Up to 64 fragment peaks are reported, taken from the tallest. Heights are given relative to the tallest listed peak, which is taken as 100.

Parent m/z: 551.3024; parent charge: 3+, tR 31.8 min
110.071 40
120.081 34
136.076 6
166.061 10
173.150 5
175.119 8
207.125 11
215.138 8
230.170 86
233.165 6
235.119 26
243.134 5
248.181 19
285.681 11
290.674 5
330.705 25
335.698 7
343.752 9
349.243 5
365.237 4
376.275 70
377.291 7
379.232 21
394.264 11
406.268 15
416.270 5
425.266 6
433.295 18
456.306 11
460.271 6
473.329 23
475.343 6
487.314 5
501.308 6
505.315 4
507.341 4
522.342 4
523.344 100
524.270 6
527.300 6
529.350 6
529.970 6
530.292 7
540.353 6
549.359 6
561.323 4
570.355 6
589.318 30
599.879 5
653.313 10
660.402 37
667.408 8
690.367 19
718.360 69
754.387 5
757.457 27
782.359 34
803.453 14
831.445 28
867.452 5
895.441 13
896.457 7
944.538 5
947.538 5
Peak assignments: y1 +K[+229.1629] (376.28) | y2 +F (523.34) | y3 +H (660.40) | y3^2 (330.71) | y4 +P (757.46) | y4^2 (379.23) | b2 +[+229.1629]-M[+15.9949]F (524.27) | b3 +E (653.31) | b4 +E (782.36) | b5 +L (895.44) | b3-CH4SO (589.32) | b4-CH4SO (718.36) | b5-CH4SO (831.45) | a5 (867.45) | prec-CH4SO^3 (529.97) | int. PH-CO (207.13) | int. EL-CO (215.14) | int. PH (235.12) | int. EL (243.13) | Imm-H (110.07) | Imm-F (120.08) | whole tag (230.17)
Sequences that fit: {"[+229.1629]-M[+15.9949]FEELPHFK[+229.1629]": 0.99}
Modified residues: a TMT 6/10/11-plex tag on the N-terminus, oxidation on M1 and a TMT 6/10/11-plex tag on K9 | Formula: C72[13C]8H120N14[15N]2O19S | Intensity explained: 67% | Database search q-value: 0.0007 | Protein's organism: Homo sapiens | Stretches of unproven order: M1-F2

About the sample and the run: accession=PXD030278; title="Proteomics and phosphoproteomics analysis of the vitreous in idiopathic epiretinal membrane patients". The biological material was derived from Homo sapiens. Experimental condition: material: vitreous humor. The protease used was trypsin. The mass spectrometer used was Orbitrap Exploris 480, with HCD as the fragmentation method.